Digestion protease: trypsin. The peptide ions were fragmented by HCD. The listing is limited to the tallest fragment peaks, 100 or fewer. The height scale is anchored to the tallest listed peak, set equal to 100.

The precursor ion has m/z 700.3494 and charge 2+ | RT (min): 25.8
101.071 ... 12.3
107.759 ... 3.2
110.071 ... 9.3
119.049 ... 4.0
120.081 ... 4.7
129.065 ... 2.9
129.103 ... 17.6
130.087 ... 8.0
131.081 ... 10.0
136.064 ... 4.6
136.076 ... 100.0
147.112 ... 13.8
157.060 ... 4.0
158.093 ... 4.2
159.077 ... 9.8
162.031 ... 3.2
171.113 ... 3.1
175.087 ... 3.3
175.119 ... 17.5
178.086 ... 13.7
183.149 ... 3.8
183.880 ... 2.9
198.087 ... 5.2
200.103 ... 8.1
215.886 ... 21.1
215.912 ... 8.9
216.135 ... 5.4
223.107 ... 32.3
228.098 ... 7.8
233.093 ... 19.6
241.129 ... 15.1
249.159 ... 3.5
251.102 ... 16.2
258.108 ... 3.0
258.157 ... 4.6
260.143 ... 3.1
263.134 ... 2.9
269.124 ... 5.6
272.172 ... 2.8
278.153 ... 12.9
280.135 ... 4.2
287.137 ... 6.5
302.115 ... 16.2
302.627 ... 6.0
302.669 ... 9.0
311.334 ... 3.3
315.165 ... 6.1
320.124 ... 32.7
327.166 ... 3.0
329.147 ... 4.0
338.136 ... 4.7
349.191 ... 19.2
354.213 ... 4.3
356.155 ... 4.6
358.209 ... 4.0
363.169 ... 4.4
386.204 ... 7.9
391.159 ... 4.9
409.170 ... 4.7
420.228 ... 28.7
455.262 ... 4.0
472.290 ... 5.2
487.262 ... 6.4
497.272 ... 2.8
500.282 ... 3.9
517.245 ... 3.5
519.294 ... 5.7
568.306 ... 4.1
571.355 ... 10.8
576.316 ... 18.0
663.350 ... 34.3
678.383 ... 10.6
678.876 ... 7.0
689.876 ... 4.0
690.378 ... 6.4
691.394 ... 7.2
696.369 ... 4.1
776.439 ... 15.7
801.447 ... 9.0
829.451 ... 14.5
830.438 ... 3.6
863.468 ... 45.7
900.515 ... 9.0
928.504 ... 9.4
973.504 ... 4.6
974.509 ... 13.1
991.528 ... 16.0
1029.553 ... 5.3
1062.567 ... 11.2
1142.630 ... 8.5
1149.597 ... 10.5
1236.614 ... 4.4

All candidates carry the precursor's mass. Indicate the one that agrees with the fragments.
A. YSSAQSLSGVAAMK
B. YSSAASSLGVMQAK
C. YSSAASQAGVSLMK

The answer is A, YSSAQSLSGVAAMK.

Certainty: 99%
Fragment assignments: imm. Q at 101.071, y1-18 at 129.103, y1-17 at 130.087, int SA-28 at 131.081, imm. Y at 136.076, y1 at 147.112, int SA at 159.077, int VA at 171.113, int AQ at 200.103, a2 at 223.107, b2-18 at 233.093, b2 at 251.102, y2-18 at 260.143, int SAQ-18 at 269.124, y2 at 278.153, int SAQ at 287.137, int SGVA at 315.165, b3-18 at 320.124, b3 at 338.136, y3 at 349.191, b4-18 at 391.159, b4 at 409.170, y4 at 420.228, y10-18^2 at 487.262, y5 at 519.294, y6 at 576.316, y7 at 663.350, y8 at 776.439, y9 at 863.468, y10-18 at 973.504, y10-17 at 974.509, y10 at 991.528, y11 at 1062.567, y12 at 1149.597, y13 at 1236.614
Probable co-eluting peptide: TRIEVTEVPISR (2+, m/z 700.40): y1 at 175.119, b2 at 258.157, y4 at 472.290, b4 at 500.282, y5 at 571.355, y7 at 801.447, y8 at 900.515, b8 at 928.504, y9 at 1029.553